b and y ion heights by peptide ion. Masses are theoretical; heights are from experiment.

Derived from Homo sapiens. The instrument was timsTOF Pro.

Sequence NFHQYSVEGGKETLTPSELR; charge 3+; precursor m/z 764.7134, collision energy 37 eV
[288.203, 37%] "y2"
[301.169, 22%] "y5^2"
[345.653, 30%] "b5^2"
[389.169, 32%] "b6^2"
[399.178, 44%] "b3"
[504.278, 12%] "y4"
[527.236, 37%] "b4"
[531.736, 33%] "b9^2"
[587.327, 24%] "y10^2"
[601.330, 100%] "y5"
[615.838, 23%] "y11^2"
[624.294, 34%] "b11^2"
[644.349, 54%] "y12^2"
[688.815, 39%] "b12^2"
[690.299, 52%] "b5"
[702.378, 100%] "y6"
[708.870, 16%] "y13^2"
[739.339, 21%] "b13^2"
[758.404, 24%] "y14^2"
[777.331, 56%] "b6"
[795.881, 25%] "b14^2"
[801.920, 21%] "y15^2"
[815.462, 46%] "y7"
[846.405, 18%] "b15^2"
[876.400, 23%] "b7"
[883.452, 35%] "y16^2"
[916.510, 33%] "y8"
[947.481, 45%] "y17^2"
[1002.969, 4%] "b18^2"
[1005.442, 23%] "b8"
[1016.011, 40%] "y18^2"
[1045.552, 38%] "y9"
[1062.464, 13%] "b9"
[1119.485, 15%] "b10"
[1173.647, 6%] "y10"
[1230.669, 4%] "y11"
[1247.580, 11%] "b11"
[1287.690, 12%] "y12"
[1416.733, 7%] "y13"

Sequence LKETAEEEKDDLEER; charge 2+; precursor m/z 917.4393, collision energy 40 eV
[304.162, 77%] "y2"
[371.229, 79%] "b3"
[433.204, 38%] "y3"
[472.277, 39%] "b4"
[543.314, 55%] "b5"
[546.288, 100%] "y4"
[661.315, 21%] "y5"
[672.356, 45%] "b6"
[1033.480, 18%] "y8"
[1288.590, 50%] "b11"
[1291.565, 21%] "y10"
[1463.650, 18%] "y12"

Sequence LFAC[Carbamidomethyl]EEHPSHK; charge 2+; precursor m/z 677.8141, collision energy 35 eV
[261.160, 67%] "b2"
[284.172, 44%] "y2"
[332.197, 46%] "b3"
[371.204, 26%] "y3"
[468.257, 44%] "y4"
[492.228, 56%] "b4"
[605.315, 31%] "y5"
[621.270, 100%] "b5"
[734.358, 8%] "y6"
[750.313, 18%] "b6"
[863.401, 30%] "y7"
[1023.431, 36%] "y8"
[1071.456, 9%] "b9"
[1094.468, 41%] "y9"

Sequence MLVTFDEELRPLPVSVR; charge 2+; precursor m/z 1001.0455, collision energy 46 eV
[245.132, 57%] "b2"
[274.187, 100%] "y2"
[344.200, 35%] "b3"
[361.219, 68%] "y3"
[445.248, 23%] "b4"
[557.341, 54%] "y5"
[592.316, 56%] "b5"
[670.425, 67%] "y6"
[707.343, 27%] "b6"
[767.477, 100%] "y7"
[965.428, 25%] "b8"
[1036.663, 36%] "y9"
[1078.513, 12%] "b9"
[1165.705, 9%] "y10"
[1234.614, 41%] "b10"
[1444.750, 39%] "b12"

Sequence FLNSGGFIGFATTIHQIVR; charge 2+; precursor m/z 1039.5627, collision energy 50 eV
[261.160, 41%] "b2"
[274.187, 67%] "y2"
[375.203, 32%] "b3"
[387.271, 48%] "y3"
[462.235, 35%] "b4"
[515.330, 59%] "y4"
[519.256, 32%] "b5"
[576.278, 88%] "b6"
[652.389, 100%] "y5"
[723.346, 63%] "b7"
[765.473, 68%] "y6"
[836.430, 69%] "b8"
[866.521, 87%] "y7"
[893.452, 39%] "b9"
[967.568, 41%] "y8"
[1038.605, 64%] "y9"
[1111.557, 21%] "b11"
[1185.674, 28%] "y10"
[1242.695, 61%] "y11"
[1313.652, 40%] "b13"
[1355.779, 40%] "y12"
[1426.737, 52%] "b14"